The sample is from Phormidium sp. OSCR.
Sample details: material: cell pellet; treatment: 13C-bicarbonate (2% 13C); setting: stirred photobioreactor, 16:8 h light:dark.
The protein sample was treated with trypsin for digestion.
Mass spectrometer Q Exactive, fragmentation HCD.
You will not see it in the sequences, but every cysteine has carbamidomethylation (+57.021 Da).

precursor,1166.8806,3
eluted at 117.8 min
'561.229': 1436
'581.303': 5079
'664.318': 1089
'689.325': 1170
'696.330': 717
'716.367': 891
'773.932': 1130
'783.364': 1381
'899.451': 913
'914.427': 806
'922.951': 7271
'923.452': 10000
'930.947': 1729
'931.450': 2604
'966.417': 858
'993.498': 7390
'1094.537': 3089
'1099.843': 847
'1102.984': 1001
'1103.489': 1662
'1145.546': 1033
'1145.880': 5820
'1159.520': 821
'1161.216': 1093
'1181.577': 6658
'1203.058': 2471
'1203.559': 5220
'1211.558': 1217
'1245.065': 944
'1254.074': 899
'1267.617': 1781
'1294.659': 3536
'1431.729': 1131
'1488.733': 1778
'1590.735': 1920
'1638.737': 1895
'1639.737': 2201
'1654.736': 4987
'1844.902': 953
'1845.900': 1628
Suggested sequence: TTSTSNQM[Oxidation]VKPYQGDPQMGHLSTPISDSAFTR
Probability correct: 90%
Mods: oxidation on M8; Elemental formula: C147H232N42O53S2; Precursor mass error: +0.2 ppm; Residues whose order the peaks leave open: T1-V9, K10-D15, P16-M18, P24-I25, S28-R32
Peak annotations:
* 561.23 = internal-PYQGD
* 581.30 = y5
* 664.32 = internal-PQMGHL
* 696.33 = y6
* 716.37 = y13^2
* 783.36 = y7
* 914.43 = y17-NH3^2
* 922.95 = y17^2
* 923.45 = y17^2 iso1
* 966.42 = b9
* 993.50 = y9
* 1094.54 = y10
* 1102.98 = b20^2
* 1103.49 = b20^2 iso1
* 1145.55 = y21-H2O^2
* 1159.52 = b21^2
* 1161.22 = precursor-NH3^3
* 1181.58 = y11
* 1203.06 = b22^2
* 1203.56 = b22^2 iso1
* 1245.07 = b23-NH3^2
* 1294.66 = y12
* 1431.73 = y13
* 1488.73 = y14
* 1590.74 = b15-CH4SO
* 1654.74 = b15
* 1844.90 = y17
* 1845.90 = y17 iso1